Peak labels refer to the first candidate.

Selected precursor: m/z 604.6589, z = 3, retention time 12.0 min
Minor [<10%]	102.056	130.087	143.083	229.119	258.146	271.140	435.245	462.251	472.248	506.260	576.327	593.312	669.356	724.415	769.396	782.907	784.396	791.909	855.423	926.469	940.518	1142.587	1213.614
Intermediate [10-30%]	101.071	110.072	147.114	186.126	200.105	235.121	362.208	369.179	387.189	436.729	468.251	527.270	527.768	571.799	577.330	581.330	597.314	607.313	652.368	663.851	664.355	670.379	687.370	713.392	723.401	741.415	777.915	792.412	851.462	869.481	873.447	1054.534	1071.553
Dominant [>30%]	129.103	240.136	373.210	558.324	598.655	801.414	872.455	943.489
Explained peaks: [(147.114, "y1"), (373.210, "y3"), (558.324, "y5"), (687.370, "y6"), (801.414, "y7"), (872.455, "y8"), (436.729, "y8++"), (943.489, "y9"), (472.248, "y9++"), (1071.553, "y10"), (1142.587, "y11"), (571.799, "y11++"), (1213.614, "y12"), (607.313, "y12++"), (663.851, "y13++"), (713.392, "y14++"), (777.915, "y15++"), (258.146, "b2"), (387.189, "b3"), (670.379, "b6"), (741.415, "b7"), (869.481, "b8"), (435.245, "b8++"), (940.518, "b9"), (129.103, "y1-H2O"), (130.087, "y1-NH3"), (669.356, "y6-H2O"), (784.396, "y7-NH3"), (855.423, "y8-NH3"), (926.469, "y9-NH3"), (1054.534, "y10-NH3"), (527.270, "y10-H2O++"), (527.768, "y10-NH3++"), (769.396, "y15-NH3++"), (240.136, "b2-H2O"), (369.179, "b3-H2O"), (468.251, "b4-H2O"), (235.121, "b4-NH3++"), (581.330, "b5-H2O"), (652.368, "b6-H2O"), (723.401, "b7-H2O"), (362.208, "b7-H2O++"), (851.462, "b8-H2O"), (462.251, "b9-NH3++"), (102.056, "a1"), (598.655, "parent-H2O+++"), (143.083, "int AA"), (186.126, "int GK"), (200.105, "int AQ"), (229.119, "int EV"), (271.140, "int AAQ"), (101.071, "immonium Q"), (664.355, "y13++ isotope")]
Proposed peptide: EKEVLAAQAANEGKPEK (99%)
Modified residues: none | Formula: C77H130N22O28 | Cleavages seen: 13 of 16 | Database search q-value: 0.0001 | Protein: Elongation factor Ts (tsf, A0A1M6B2X9) | Residues: 123-139 | Measured neutral mass: 1810.955 Da | Residues whose order the peaks leave open: E1-K2, G13-K14, P15-E16

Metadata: The sample was sourced from Desulfofundulus sp. TPOSR. Sample conditions: strain: TPOSR (DSM 110707); genome: GCF_011393055.1; material: cells; treatment: lactate (20 mM) as electron donor; time: mid-exponential phase. Cleavage enzyme: trypsin. The instrument was Orbitrap Exploris 480, and the fragmentation method was HCD.